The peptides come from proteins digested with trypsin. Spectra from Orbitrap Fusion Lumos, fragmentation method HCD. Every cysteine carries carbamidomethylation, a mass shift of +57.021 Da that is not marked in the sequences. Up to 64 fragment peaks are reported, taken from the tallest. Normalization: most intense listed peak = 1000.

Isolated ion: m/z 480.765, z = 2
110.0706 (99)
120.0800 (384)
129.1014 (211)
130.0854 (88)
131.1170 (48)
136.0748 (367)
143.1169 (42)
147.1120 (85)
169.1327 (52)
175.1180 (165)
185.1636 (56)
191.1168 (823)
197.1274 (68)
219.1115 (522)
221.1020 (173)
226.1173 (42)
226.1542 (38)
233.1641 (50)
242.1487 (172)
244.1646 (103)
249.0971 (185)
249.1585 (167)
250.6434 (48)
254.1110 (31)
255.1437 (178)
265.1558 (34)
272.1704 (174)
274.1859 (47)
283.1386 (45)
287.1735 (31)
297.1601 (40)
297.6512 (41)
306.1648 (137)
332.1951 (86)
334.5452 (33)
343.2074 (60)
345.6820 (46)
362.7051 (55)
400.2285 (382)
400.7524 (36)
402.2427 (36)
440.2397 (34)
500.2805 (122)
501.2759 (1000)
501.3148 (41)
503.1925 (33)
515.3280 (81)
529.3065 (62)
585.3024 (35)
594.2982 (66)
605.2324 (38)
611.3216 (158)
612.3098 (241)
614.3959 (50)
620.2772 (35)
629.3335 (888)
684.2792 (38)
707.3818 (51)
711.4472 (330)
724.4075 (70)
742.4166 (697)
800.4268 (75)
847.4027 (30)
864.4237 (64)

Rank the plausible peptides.
AFLQTGAPR, 99%

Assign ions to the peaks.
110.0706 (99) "none"
120.0800 (384) "imm F"
129.1014 (211) "none"
130.0854 (88) "none"
131.1170 (48) "none"
136.0748 (367) "none"
143.1169 (42) "none"
147.1120 (85) "none"
169.1327 (52) "none"
175.1180 (165) "y1"
185.1636 (56) "none"
191.1168 (823) "a2"
197.1274 (68) "none"
219.1115 (522) "b2"
221.1020 (173) "none"
226.1173 (42) "internal-GAP"
226.1542 (38) "none"
233.1641 (50) "none"
242.1487 (172) "internal-LQ"
244.1646 (103) "none"
249.0971 (185) "none"
249.1585 (167) "none"
250.6434 (48) "none"
254.1110 (31) "none"
255.1437 (178) "y2-NH3"
265.1558 (34) "none"
272.1704 (174) "y2"
274.1859 (47) "none"
283.1386 (45) "none"
287.1735 (31) "none"
297.1601 (40) "none"
297.6512 (41) "none"
306.1648 (137) "y6-H2O++"
332.1951 (86) "b3"
334.5452 (33) "none"
343.2074 (60) "y3"
345.6820 (46) "none"
362.7051 (55) "y7-H2O++"
400.2285 (382) "y4"
400.7524 (36) "none"
402.2427 (36) "none"
440.2397 (34) "none"
500.2805 (122) "none"
501.2759 (1000) "y5"
501.3148 (41) "none"
503.1925 (33) "none"
515.3280 (81) "none"
529.3065 (62) "none"
585.3024 (35) "none"
594.2982 (66) "none"
605.2324 (38) "none"
611.3216 (158) "y6-H2O"
612.3098 (241) "y6-NH3"
614.3959 (50) "none"
620.2772 (35) "none"
629.3335 (888) "y6"
684.2792 (38) "none"
707.3818 (51) "none"
711.4472 (330) "none"
724.4075 (70) "y7-H2O"
742.4166 (697) "y7"
800.4268 (75) "none"
847.4027 (30) "none"
864.4237 (64) "none"

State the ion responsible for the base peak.
m/z 501.2759 is y5: the last 5 residues (TGAPR), charge 1+.